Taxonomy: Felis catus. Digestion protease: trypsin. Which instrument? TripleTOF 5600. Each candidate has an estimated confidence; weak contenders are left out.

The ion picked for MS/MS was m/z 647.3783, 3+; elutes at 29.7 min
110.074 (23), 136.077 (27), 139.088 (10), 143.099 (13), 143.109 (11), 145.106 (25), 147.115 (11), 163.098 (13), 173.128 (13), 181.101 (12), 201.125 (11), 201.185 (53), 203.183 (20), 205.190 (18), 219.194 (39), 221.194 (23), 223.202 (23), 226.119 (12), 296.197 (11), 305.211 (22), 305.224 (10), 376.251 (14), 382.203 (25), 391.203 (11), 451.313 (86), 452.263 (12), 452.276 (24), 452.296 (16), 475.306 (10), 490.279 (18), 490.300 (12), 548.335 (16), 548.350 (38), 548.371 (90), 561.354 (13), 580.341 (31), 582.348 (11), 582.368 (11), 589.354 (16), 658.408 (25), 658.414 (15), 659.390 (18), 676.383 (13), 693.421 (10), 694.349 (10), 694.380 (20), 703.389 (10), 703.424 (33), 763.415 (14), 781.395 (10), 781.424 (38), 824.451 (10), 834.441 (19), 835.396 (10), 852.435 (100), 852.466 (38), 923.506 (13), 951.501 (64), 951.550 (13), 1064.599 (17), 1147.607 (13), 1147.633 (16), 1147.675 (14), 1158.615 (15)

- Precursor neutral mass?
  1939.113 Da; that is (m/z − 1.00728) times 3.

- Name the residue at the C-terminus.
  Lysine, K.

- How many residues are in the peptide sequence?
  12 residues.

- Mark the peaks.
  451.31 [y1]; 548.37 [y2]; 452.28 [b1]; 580.34 [b2]; 694.38 [b3]; 781.42 [b4]; 852.47 [b5]; 951.50 [b6]; 1064.60 [b7]; 658.41 [y3-H2O]; 659.39 [y3-NH3]; 676.38 [b3-H2O]; 763.42 [b4-H2O]; 834.44 [b5-H2O]; 1147.63 [b8-H2O]; 824.45 [a5]; 305.21 [whole tag]

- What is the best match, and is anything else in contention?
  (itraq8)-FQNSAVLTVQPK(itraq8)
Posterior probability: 99%

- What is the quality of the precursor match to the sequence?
  The mass error is -11.4 ppm, as the calculated m/z is 647.3857.

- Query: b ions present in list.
  b1, b2, b3, b4, b5, b6 and b7.

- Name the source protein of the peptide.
  Complement C5 (C5, A0ABI7X0N2), residues 79 to 90.